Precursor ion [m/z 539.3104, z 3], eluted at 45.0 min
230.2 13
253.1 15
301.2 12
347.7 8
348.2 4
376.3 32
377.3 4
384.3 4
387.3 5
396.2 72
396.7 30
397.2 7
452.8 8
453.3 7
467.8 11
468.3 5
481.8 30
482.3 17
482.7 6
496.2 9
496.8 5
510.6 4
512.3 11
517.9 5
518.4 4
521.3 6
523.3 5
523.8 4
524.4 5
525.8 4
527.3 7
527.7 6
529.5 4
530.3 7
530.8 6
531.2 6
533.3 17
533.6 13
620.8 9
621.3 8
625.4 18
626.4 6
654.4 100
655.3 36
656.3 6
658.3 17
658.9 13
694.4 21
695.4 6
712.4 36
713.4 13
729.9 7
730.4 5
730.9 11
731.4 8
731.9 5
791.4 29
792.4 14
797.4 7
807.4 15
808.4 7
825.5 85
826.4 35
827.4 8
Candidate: (+229.16)-APGGLSLHDYK(+229.16) [almost certain]
Chemical formula: C68[13C]8H120N16[15N]2O20; Mass error: -2.6 ppm; Explained intensity: 70%; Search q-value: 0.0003; Taxon: Homo sapiens; Neutral mass: 1614.909 Da
Explained peaks:
230.2 13 none
253.1 15 none
301.2 12 b1
347.7 8 b6-H2O^2+
348.2 4 none
376.3 32 y1
377.3 4 y1 13C
384.3 4 none
387.3 5 none
396.2 72 y4^2+
396.7 30 none
397.2 7 none
452.8 8 y5^2+
453.3 7 none
467.8 11 none
468.3 5 none
481.8 30 b8^2+
482.3 17 none
482.7 6 none
496.2 9 y6^2+
496.8 5 none
510.6 4 none
512.3 11 b4
517.9 5 none
518.4 4 none
521.3 6 y2-H2O
523.3 5 none
523.8 4 none
524.4 5 none
525.8 4 none
527.3 7 none
527.7 6 none
529.5 4 none
530.3 7 none
530.8 6 none
531.2 6 none
533.3 17 prec-H2O^3+
533.6 13 none
620.8 9 b10^2+
621.3 8 none
625.4 18 b5
626.4 6 b5 13C
654.4 100 y3
655.3 36 y3 13C
656.3 6 none
658.3 17 y10^2+
658.9 13 none
694.4 21 b6-H2O
695.4 6 b6-H2O 13C
712.4 36 b6
713.4 13 b6 13C
729.9 7 none
730.4 5 none
730.9 11 none
731.4 8 none
731.9 5 none
791.4 29 y4
792.4 14 y4 13C
797.4 7 none
807.4 15 b7-H2O
808.4 7 b7-H2O 13C
825.5 85 b7
826.4 35 b7 13C
827.4 8 none

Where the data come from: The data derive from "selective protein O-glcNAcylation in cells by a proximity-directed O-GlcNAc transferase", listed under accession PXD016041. Source organism: Homo sapiens. Cleaved with trypsin. Data were collected with CID fragmentation on LTQ Orbitrap. The fragment scans are low resolution (about ±0.5 m/z).